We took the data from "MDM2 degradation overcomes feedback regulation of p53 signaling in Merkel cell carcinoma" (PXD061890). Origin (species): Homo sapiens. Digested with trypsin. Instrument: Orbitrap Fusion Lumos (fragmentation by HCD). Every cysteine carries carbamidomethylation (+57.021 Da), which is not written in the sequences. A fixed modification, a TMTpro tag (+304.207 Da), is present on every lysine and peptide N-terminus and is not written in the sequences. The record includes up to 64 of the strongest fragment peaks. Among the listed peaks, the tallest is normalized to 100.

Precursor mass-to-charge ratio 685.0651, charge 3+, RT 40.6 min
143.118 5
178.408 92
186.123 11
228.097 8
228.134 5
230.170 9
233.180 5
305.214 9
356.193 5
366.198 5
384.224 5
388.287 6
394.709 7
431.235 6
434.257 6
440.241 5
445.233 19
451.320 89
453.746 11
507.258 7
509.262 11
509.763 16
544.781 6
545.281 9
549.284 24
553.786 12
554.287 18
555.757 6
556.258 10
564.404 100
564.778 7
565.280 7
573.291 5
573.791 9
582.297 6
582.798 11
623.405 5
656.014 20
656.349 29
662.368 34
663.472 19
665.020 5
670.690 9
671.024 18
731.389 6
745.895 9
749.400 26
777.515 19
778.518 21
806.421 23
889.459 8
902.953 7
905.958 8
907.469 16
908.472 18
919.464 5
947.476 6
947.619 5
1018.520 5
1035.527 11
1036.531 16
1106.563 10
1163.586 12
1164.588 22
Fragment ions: {"y1": 451.320, "y2": 564.404, "y3": 663.472, "y4": 777.515, "y6": 947.619, "b1": 434.257, "b2": 549.284, "b3": 662.368, "b4": 749.400, "b5": 806.421, "b6": 907.469, "b7": 1035.527, "b8": 1106.563, "b9": 1163.586, "b4-H2O": 731.389, "b6-H2O": 889.459, "int. LN": 228.134, "int. AGLN": 356.193, "int. GLNV": 384.224, "whole tag": 305.214, "b6 iso1": 908.472}
Candidate: EDLSGTQAGLNVIK, 0.99
Modified residues: only the fixed ones
Formula: C77[13C]14H155N19[15N]4O29
Bonds covered: 13 of 13
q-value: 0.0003
From protein: Cilia- and flagella-associated protein 298 (CFAP298, P57076)
Protein's organism: Homo sapiens